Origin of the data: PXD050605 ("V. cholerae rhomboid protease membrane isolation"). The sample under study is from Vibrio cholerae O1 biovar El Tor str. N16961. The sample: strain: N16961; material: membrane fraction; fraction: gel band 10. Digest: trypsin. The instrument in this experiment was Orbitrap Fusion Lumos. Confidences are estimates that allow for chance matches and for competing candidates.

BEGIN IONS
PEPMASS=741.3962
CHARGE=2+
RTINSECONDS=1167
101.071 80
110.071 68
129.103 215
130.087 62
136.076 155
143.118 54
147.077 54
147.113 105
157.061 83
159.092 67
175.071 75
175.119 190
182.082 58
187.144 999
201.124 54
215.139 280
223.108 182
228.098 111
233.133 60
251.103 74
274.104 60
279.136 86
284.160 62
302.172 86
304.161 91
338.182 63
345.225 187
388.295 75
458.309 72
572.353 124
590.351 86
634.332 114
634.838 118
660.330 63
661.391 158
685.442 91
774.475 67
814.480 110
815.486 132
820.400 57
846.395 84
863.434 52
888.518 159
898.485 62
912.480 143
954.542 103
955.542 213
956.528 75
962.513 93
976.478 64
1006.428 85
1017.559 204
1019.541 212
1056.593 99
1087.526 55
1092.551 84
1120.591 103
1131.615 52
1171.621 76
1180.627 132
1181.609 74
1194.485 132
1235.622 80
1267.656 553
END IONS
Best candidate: TISYENLASDIKK (99%)
Theoretical neutral mass: 1480.7773 Da; Share of listed intensity explained: 51%; Bond coverage: 9 of 12; Source protein: RfbL protein (VC_0249, H9L4Q1); Position in protein: 26-38; Species: Vibrio cholerae; Order not shown by the fragments: T1-I2, S9-D10, I11-K12
Interpreted peaks:
- a2, 187.14
- y11, 1267.66
- b2, 215.14
- y1-H2O, 129.10
- y9, 1017.56
- internal SY-CO, 223.11
- y8, 888.52
- y6, 661.39
- Imm-Y, 136.08
- y10, 1180.63
- y11(2+)+i, 634.84
- y11(2+), 634.33
- y1, 147.11
- y5, 590.35
- b3, 302.17
- y3, 388.30
- internal SY, 251.10
- y7, 774.48
- b3-H2O, 284.16
- y1-NH3, 130.09
- internal ASD, 274.10
- internal IS, 201.12
Likely also present: SSADTGM[Oxidation]ELNIGIR [z=2] - b2 175.07, y1 175.12, y3 345.23, y4 458.31, y5 572.35, y7 814.48